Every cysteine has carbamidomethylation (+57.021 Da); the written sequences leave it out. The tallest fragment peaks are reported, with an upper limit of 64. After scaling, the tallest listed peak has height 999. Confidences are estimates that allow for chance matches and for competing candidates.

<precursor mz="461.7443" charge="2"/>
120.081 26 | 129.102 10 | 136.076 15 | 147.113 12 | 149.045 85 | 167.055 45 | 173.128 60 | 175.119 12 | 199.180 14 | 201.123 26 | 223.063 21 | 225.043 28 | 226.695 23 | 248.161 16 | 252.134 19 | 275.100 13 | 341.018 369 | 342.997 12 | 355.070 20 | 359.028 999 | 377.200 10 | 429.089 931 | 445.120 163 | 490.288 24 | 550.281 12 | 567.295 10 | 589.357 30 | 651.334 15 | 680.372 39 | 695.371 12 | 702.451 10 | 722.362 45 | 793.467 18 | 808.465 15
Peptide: SLATMFPR, probability 60%
Interpreted peaks:
m/z 175.119: y1
m/z 550.281: y4
m/z 651.334: y5
m/z 722.362: y6
m/z 201.123: b2
m/z 173.128: a2
m/z 120.081: imm. F

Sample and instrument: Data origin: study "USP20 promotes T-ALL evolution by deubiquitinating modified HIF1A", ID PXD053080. Organism: Homo sapiens. The sample: material: cell lysate immunoprecipitate; genotype: USP20-Flag overexpression; treatment: anti-Flag (USP20-Flag) pull-down. The digesting enzyme was trypsin. Mass spectrometer used: Orbitrap Exploris 480. Fragments with a clear isotope pattern were recalculated as singly charged ions.